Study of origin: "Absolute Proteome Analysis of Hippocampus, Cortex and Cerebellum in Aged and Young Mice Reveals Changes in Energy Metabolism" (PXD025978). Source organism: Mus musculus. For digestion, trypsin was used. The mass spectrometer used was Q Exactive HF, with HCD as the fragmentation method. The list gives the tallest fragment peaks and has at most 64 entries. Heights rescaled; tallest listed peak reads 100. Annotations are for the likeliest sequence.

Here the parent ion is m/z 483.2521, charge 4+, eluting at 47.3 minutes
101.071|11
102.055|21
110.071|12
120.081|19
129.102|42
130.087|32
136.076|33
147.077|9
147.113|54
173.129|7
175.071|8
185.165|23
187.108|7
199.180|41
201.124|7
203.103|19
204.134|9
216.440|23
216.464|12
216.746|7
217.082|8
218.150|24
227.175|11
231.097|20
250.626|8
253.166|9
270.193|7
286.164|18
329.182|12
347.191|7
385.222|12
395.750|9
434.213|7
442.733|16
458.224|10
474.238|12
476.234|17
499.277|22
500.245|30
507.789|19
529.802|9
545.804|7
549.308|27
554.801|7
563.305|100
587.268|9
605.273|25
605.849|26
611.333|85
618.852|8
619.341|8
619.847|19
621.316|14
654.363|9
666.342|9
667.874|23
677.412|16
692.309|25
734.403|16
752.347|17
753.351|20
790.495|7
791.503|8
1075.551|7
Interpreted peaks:
147.113 y1
218.150 y2
347.191 y3
476.234 y4
605.273 y5
692.309 y6
666.342 y11^2
270.193 b2
385.222 b3
500.245 b4
250.626 b4^2
442.733 b7^2
499.277 b8^2
563.305 b9^2
619.847 b10^2
129.102 y1-H2O
130.087 y1-NH3
201.124 y2-NH3
329.182 y3-H2O
458.224 y4-H2O
587.268 y5-H2O
253.166 b2-NH3
434.213 b7-NH3^2
611.333 b10-NH3^2
654.363 b11-H2O^2
217.082 int(SE)
101.071 Imm-Q
102.055 Imm-E
Ranked matches:
1. LRN[+0.9840]DVERLQLSEEEAK (0.98)
Elemental formula: C80H136N24O31
Calculated mass: 1928.9803 Da
Error: -0.5 ppm
Backbone bonds with an ion: 13 of 15
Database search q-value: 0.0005
From protein: Unconventional myosin-Va (Myo5a, Q99104)
Location: 964-979
Taxon: Mus musculus
Precursor neutral mass: 1928.979 Da
Order not shown by the fragments: L1-R2, E6-R7